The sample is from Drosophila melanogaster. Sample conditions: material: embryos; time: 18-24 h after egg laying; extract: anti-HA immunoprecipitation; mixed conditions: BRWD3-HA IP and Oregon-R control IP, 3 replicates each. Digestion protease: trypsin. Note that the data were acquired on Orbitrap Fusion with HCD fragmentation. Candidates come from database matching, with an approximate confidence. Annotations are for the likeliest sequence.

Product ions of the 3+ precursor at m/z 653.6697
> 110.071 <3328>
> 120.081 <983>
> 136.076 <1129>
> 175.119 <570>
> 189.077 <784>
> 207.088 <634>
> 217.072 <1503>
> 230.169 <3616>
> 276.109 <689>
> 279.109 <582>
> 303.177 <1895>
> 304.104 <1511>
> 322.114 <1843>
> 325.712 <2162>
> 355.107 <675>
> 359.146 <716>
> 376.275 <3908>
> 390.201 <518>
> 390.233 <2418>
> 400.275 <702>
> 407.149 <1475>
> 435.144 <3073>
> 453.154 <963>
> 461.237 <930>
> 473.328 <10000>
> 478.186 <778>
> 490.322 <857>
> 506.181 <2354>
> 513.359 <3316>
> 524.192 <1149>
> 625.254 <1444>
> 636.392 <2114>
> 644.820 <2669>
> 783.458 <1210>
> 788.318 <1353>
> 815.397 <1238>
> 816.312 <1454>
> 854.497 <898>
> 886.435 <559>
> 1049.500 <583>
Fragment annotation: 175.12 = y1, 303.18 = y2, 815.40 = y7, 886.44 = y8, 1049.50 = y9, 400.28 = b2, 513.36 = b3, 325.71 = b4++, 390.23 = b5++, 110.07 = imm(H), 136.08 = imm(Y), 230.17 = cleaved tag
Ranked matches:
1. (+229.16)-GIIHEMYAPNSVDQR (0.99)
Error: -0.5 ppm | Explained intensity: 31% | Cleavages seen: 9 of 14 | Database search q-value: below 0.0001 | Stretches of unproven order: G1-I2, P9-D13